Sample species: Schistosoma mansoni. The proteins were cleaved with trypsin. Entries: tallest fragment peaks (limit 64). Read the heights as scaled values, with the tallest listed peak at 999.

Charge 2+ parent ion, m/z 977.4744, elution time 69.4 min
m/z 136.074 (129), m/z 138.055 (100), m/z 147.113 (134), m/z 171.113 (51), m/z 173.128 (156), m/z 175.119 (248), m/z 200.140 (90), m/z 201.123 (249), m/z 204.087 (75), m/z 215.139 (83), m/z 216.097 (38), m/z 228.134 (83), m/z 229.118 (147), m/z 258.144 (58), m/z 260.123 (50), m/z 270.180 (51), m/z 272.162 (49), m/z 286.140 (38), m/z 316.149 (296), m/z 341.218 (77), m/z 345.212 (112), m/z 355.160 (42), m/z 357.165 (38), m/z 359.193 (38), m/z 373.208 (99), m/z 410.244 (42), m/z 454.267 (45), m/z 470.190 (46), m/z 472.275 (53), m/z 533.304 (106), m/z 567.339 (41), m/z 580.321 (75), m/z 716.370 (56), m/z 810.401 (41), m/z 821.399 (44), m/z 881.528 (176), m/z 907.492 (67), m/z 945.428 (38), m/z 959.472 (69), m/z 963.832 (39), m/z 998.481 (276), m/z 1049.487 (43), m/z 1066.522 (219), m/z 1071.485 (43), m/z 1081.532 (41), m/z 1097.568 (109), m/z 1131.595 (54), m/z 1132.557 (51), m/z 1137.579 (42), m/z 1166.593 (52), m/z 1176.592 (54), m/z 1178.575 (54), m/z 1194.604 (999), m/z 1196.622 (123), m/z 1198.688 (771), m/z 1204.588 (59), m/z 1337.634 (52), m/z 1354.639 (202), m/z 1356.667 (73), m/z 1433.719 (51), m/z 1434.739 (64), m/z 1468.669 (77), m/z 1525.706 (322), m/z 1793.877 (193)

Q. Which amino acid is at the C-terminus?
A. Lysine (K)

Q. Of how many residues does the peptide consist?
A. 17 amino acid residues.

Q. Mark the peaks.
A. [(147.113, "y(1)"), (580.321, "y(4)"), (810.401, "y(6)"), (998.481, "y(8)"), (1097.568, "y(9)"), (1194.604, "y(10)"), (1354.639, "y(11)"), (1468.669, "y(12)"), (1525.706, "y(13)"), (201.123, "b(2)"), (316.149, "b(3)"), (1176.592, "y(10)-H2O"), (1337.634, "y(11)-NH3"), (173.128, "a(2)"), (171.113, "int(LG)"), (229.118, "int(LD)"), (286.140, "int(DLG)"), (136.074, "Y immonium")]

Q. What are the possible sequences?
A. SLDLGNC[Carbamidomethyl]PVTSTENYRK (prob. 0.99)

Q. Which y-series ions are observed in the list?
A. y1, y4, y6, y8, y9, y10, y11, y12 and y13.

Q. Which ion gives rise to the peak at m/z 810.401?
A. The signal at m/z 810.401 is annotated y(6): the last 6 residues (TENYRK), charge 1+.

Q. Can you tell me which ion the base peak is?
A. The peak at m/z 1194.604 belongs to y(10), i.e. the last 10 residues (PVTSTENYRK), charge 1+.

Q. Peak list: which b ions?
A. b2 and b3.